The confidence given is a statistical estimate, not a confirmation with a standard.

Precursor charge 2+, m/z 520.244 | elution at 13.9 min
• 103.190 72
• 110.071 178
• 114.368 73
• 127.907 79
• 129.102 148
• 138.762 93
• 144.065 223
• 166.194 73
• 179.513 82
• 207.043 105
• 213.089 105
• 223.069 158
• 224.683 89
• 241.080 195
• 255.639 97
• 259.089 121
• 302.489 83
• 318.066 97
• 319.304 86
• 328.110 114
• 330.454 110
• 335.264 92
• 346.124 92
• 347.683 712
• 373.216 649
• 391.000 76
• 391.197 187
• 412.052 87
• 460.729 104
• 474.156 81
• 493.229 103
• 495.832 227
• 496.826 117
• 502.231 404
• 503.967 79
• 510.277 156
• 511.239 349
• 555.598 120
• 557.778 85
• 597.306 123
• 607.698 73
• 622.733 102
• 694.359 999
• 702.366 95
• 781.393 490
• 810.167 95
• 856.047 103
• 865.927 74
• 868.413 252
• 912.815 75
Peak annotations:
373.216 y3
510.277 y4
255.639 y4^2
597.306 y5
694.359 y6
347.683 y6^2
781.393 y7
391.197 y7^2
868.413 y8
259.089 b2
346.124 b3
241.080 b2-H2O
328.110 b3-H2O
144.065 a1
511.239 precursor-H2O^2
110.071 imm(H)
Match: [+42.0106]-ESSPSHPTR (99%)
Elemental formula: C42H66N14O17; Calculated monoisotopic mass: 1038.4730 Da; Backbone bonds with an ion: 6 of 8; Source protein: Translation initiation factor eIF2B subunit epsilon (EIF2B5, Q13144); Position in protein: 187-195; Organism: Homo sapiens

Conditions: Sample species: Homo sapiens. Enzymatic digestion was performed using trypsin. Spectra were acquired by HCD fragmentation.